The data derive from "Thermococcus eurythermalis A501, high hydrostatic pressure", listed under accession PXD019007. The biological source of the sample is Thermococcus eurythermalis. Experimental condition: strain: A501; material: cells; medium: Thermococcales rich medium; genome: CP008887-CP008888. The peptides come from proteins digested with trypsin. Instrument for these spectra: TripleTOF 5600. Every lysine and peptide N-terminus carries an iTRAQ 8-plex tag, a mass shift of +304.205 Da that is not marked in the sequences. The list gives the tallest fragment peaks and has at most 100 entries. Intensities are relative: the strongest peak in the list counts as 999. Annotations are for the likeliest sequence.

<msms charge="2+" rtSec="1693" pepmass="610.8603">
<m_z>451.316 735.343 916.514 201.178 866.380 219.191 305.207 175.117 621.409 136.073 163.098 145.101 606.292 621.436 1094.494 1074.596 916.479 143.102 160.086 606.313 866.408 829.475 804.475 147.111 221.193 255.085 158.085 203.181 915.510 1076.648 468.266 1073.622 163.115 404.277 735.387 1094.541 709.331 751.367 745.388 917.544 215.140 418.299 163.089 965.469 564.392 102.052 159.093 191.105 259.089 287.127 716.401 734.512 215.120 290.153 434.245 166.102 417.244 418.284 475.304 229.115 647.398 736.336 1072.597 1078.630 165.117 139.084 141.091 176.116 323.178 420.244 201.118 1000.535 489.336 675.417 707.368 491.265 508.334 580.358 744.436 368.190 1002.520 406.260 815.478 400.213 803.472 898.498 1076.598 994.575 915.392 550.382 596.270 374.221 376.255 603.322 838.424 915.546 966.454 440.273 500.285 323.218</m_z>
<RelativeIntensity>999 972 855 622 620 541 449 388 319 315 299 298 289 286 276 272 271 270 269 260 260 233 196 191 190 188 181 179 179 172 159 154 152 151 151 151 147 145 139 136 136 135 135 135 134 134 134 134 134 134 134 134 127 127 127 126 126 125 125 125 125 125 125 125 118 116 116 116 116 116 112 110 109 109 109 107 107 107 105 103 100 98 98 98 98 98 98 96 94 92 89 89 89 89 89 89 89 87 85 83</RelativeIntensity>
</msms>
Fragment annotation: [(175.12, "y1"), (400.21, "y3-NH3"), (417.24, "y3"), (603.32, "y5"), (716.40, "y6"), (804.48, "b5"), (829.48, "y7"), (917.54, "b6")]
Hits:
#1 SLLGELER (0.90)
Formula: C46[13C]7H93N14[15N]O17 | Precursor error: -1.5 ppm | Bonds covered: 6 of 7 | Protein: Uncharacterized protein (TEU_01040, A0A097QRE7) | Position in protein: 8-15 | Precursor neutral mass: 1219.706 Da | Order taken from the database: G4-E5